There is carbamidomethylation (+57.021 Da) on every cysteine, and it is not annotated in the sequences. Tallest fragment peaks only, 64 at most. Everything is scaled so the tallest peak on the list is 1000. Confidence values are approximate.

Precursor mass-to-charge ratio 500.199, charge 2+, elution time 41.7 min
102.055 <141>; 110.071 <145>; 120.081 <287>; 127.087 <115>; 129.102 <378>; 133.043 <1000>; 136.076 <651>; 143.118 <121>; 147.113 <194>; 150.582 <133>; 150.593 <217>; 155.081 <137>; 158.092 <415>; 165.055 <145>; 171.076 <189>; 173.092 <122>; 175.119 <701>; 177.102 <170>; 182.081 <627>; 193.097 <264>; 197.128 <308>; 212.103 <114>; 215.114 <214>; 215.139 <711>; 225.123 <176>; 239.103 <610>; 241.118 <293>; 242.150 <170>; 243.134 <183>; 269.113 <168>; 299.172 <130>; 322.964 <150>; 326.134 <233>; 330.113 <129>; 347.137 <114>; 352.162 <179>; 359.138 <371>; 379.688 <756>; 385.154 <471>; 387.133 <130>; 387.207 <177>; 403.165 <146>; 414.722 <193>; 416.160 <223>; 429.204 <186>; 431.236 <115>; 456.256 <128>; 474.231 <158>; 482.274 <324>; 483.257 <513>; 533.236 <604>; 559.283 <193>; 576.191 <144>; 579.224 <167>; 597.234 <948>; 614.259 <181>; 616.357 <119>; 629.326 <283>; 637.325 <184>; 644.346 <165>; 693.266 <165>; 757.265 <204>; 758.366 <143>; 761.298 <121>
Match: EICP[Oxidation]GGMGY - 0.55; EICPGGM[Oxidation]GY - 0.45
Positional isomers that this scan does not fully resolve.
Taxon: Homo sapiens
Assigned peaks under the best match: 102.055 a_1, 133.043 immonium C(cam), 136.076 immonium Y, 182.081 y_1, 215.139 a_2, 225.123 b_2-H2O, 239.103 y_2, 243.134 b_2, 359.138 int P[Oxidation]GGM, 385.154 b_3-H2O, 403.165 b_3, 416.160 int P[Oxidation]GGMG, 597.234 y_6, 757.265 y_7, 761.298 b_7

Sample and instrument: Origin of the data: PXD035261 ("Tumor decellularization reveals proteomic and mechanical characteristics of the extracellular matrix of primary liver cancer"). Derived from Homo sapiens. Enzyme: trypsin. Spectra were recorded on Orbitrap Fusion Lumos using HCD fragmentation.